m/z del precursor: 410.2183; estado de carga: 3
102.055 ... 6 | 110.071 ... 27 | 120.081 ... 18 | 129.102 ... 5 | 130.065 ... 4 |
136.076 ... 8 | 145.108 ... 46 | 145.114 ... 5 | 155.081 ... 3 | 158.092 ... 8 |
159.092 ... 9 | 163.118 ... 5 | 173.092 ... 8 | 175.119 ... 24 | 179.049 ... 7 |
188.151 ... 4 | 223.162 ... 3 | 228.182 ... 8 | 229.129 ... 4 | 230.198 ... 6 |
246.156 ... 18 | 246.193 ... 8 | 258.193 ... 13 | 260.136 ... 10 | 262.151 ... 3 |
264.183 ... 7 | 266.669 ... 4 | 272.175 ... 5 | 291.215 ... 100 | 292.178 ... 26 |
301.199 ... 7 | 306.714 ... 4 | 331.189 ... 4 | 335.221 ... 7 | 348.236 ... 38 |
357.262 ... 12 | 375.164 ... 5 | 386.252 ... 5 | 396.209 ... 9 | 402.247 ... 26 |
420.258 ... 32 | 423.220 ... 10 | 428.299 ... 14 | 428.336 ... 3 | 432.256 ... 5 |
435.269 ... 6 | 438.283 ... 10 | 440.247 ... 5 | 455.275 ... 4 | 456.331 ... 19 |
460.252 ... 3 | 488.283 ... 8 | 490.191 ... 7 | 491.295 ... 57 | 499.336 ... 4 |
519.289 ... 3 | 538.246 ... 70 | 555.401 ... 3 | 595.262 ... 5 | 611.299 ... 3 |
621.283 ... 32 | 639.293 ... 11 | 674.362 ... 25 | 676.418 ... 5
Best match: (+144.10)-FMDTVAEK(+144.10)
Match confidence: fairly high, 90%
Chemical formula: C49[13C]6H89N11[15N]2O16S
Theoretical neutral mass: 1227.6413 Da
Precursor error: -6.7 ppm
Intensity explained: 52%
Cleavages seen: 7 of 7
Observed mass: 1227.633 Da
Ions assigned:
102.055,imm. E
120.081,imm. F
145.108,cleaved tag
264.183,a1
291.215,y1
292.178,b1
402.247,y2-H2O
420.258,y2
423.220,b2
491.295,y3
538.246,b3
611.299,a4
621.283,b4-H2O
639.293,b4

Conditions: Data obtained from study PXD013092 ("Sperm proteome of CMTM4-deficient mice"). The sample derives from Mus musculus. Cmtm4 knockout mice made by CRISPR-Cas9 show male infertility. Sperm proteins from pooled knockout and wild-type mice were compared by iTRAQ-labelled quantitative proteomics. Conditions of this sample: material: sperm; itraq mix: Cmtm4 knockout and wild type. The proteins had been digested by trypsin. The measurements were made on Q Exactive.